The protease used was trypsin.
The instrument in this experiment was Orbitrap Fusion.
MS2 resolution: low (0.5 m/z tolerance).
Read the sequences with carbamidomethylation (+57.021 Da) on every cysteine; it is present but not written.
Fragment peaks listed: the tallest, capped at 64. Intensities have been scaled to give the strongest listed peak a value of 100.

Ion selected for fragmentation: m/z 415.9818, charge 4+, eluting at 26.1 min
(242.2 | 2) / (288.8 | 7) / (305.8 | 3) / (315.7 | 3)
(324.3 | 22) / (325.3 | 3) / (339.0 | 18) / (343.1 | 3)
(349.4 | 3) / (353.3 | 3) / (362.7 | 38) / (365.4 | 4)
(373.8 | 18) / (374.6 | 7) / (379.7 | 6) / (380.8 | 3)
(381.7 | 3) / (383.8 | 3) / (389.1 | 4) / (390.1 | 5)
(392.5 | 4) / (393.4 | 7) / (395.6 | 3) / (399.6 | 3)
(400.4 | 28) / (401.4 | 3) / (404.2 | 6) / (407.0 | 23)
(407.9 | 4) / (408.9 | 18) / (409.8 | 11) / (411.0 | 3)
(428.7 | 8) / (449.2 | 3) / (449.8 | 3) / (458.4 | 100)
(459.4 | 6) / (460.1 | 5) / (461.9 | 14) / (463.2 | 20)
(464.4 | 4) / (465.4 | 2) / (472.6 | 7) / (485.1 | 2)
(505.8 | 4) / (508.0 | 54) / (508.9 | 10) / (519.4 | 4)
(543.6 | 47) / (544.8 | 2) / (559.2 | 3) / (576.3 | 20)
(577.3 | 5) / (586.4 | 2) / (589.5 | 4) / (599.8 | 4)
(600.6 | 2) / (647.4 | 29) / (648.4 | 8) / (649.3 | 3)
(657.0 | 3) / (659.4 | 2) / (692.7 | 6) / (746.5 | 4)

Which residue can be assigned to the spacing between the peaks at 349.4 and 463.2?
With a residue mass of 114.0, asparagine (N) matches the gap of 113.8.

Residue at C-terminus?
K (lysine).

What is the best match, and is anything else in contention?
RKEDSSLVVALNAMK
Probability: 99%

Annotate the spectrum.
458.4 b8²⁺, 508.0 b9²⁺, 543.6 b10²⁺, 362.7 b10³⁺, 647.4 y6, 324.3 y6²⁺, 463.2 y4, 576.3 y5, 373.8 y7²⁺, 339.0 b9³⁺, 408.9 b7²⁺, 648.4 y6+i, 577.3 y5+i, 464.4 y4+i, 746.5 y7, 349.4 y3

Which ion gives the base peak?
m/z 458.4 is identified as b8²⁺, representing the first 8 residues (RKEDSSLV), charge 2+.

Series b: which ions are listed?
b7, b8, b9 and b10.

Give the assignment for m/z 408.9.
m/z 408.9 is identified as b7²⁺, representing the first 7 residues (RKEDSSL), charge 2+.

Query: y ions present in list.
y3, y4, y5, y6 and y7.